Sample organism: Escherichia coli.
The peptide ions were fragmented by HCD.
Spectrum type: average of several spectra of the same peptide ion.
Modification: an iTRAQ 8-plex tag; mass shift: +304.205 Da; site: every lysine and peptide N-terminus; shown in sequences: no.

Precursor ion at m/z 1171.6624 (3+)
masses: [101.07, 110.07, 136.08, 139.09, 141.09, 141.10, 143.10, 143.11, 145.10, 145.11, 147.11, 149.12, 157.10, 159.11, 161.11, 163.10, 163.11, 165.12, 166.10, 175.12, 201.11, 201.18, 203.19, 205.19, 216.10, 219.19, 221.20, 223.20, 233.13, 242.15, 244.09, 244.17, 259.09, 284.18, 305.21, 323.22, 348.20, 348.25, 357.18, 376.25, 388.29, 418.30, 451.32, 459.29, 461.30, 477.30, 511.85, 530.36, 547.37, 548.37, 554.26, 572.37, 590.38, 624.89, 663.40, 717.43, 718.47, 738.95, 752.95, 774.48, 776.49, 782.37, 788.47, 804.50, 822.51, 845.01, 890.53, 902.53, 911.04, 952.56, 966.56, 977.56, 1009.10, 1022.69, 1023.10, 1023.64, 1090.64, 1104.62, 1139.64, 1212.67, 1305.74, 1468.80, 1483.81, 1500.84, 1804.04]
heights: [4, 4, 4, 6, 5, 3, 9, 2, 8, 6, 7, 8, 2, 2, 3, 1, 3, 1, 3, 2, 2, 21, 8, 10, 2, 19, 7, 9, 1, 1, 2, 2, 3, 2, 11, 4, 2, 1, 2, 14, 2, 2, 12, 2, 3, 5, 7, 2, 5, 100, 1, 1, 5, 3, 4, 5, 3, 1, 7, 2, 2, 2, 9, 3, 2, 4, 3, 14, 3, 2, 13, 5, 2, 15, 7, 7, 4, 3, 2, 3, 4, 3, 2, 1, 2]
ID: ATLKPEGQAALDQLYSQLSNLDPK
ID confidence: confident
Modifications: only the fixed ones; Chemical formula: C135[13C]21H258N39[15N]3O48; Monoisotopic mass: 3511.9654 Da; Intensity explained: 58%; From protein: Outer membrane protein A (ompA, P0A910); Position in protein: 228-251; Taxon: Escherichia coli
Explained peaks:
101.07 Imm-Q
136.08 Imm-Y
216.10 internal SQ
242.15 internal QL
244.09 internal DQ
305.21 intact tag
348.25 a(1)
357.18 internal LDQ
376.25 b(1)
451.32 y(1)
459.29 b(2)-H2O
477.30 b(2)
511.85 b(4)²⁺
530.36 y(2)-H2O
548.37 y(2)
554.26 internal PEGQAA
572.37 b(3)-H2O
590.38 b(3)
624.89 b(6)²⁺
663.40 y(3)
717.43 b(8)²⁺
752.95 b(9)²⁺
776.49 y(4)
788.47 b(10)²⁺
845.01 b(11)²⁺
890.53 y(5)
902.53 b(12)²⁺
966.56 b(13)²⁺
977.56 y(6)
1022.69 b(4)
1023.10 b(14)²⁺
1090.64 y(7)
1104.62 b(15)²⁺
1139.64 b(16)-NH3²⁺
1305.74 y(9)
1468.80 y(10)
1804.04 b(12)